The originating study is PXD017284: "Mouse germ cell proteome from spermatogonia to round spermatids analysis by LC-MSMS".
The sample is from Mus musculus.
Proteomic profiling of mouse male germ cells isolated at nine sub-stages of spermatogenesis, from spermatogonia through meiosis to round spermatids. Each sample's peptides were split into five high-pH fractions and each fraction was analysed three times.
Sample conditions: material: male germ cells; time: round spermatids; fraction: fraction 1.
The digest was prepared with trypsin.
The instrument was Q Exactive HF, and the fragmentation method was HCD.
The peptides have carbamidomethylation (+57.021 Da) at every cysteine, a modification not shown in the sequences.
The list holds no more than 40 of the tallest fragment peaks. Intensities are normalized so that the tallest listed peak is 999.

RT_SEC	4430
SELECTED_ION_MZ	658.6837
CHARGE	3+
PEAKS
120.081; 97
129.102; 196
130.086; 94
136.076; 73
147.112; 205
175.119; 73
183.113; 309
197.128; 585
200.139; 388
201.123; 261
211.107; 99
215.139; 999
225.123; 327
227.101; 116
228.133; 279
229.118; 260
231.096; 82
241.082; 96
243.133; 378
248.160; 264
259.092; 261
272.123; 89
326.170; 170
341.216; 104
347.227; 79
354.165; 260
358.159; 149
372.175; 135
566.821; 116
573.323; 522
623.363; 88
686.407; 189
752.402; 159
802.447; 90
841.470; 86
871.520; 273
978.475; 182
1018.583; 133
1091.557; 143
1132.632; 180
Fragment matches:
147.112,y(1) +K
248.160,y(2) +T
347.227,y(3) +V
573.323,y(5) +PE
686.407,y(6) +L
871.520,y(8) +GK
1018.583,y(9) +F
1132.632,y(10) +N
566.821,y(10)^2+
623.363,y(11)^2+ +I
752.402,y(13)^2+ +EE
243.133,b(2) +EL
372.175,b(3) +E
129.102,y(1)-18
130.086,y(1)-17
225.123,b(2)-18
354.165,b(3)-18
215.139,a(2)
183.113,int(VT-18)
200.139,int(IN-28)
201.123,int(VT)
211.107,int(EV-18)
227.101,int(PE)
228.133,int(IN)
229.118,int(EV)
231.096,int(EE-28)
241.082,int(EE-18)
259.092,int(EE)
326.170,int(PEV)
358.159,int(EVE)
120.081,imm. F
Proposed peptide: ELEVEEINFGKLPEVTK, 0.99
Modified residues: none
Molecular formula: C89H144N20O30
Theoretical neutral mass: 1973.0357 Da
Explained intensity: 83%
Bond coverage: 12 of 16
Protein's organism: Mus musculus
Precursor neutral mass: 1973.029 Da
Order not fixed by the main ion series: E1-L2, G10-K11, P13-E14